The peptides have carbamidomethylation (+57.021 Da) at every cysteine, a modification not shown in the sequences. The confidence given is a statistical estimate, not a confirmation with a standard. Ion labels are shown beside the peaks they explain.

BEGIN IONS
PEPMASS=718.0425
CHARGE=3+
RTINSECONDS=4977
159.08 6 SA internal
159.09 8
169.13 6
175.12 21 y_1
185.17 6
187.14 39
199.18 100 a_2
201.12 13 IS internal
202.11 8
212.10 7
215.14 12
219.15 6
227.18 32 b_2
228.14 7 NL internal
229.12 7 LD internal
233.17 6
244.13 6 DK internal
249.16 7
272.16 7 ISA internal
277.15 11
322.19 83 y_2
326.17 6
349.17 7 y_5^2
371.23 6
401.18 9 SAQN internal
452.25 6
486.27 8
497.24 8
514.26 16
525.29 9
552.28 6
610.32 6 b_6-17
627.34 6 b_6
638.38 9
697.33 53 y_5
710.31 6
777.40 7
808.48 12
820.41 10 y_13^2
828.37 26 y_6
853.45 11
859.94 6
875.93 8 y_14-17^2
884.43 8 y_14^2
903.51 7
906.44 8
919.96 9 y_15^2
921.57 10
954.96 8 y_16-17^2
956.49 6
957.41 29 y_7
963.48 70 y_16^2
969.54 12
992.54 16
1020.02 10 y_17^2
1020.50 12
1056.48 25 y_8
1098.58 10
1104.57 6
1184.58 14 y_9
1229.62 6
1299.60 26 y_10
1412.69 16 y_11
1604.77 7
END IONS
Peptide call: IISAQNLLDKVEMPYDFR, 99%
Modifications: none
Theoretical neutral mass: 2151.1034 Da
Precursor error: +1.0 ppm
Matched intensity: 65%
Backbone bonds with an ion: 15 of 17
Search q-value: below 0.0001
Taxon: Ectocarpus siliculosus
Order not fixed by the main ion series: P14-D16

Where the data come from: Taxon: Ectocarpus siliculosus. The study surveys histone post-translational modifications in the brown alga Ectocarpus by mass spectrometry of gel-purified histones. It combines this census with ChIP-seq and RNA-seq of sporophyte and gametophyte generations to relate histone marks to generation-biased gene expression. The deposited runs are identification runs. Recorded for this sample: strain: Ec32; material: histones from isolated nuclei; extract: acid-extracted histones, SDS-PAGE gel band, protease digest. Proteins were cut into peptides with trypsin. Fragment spectra were generated by HCD and measured on Q Exactive HF-X.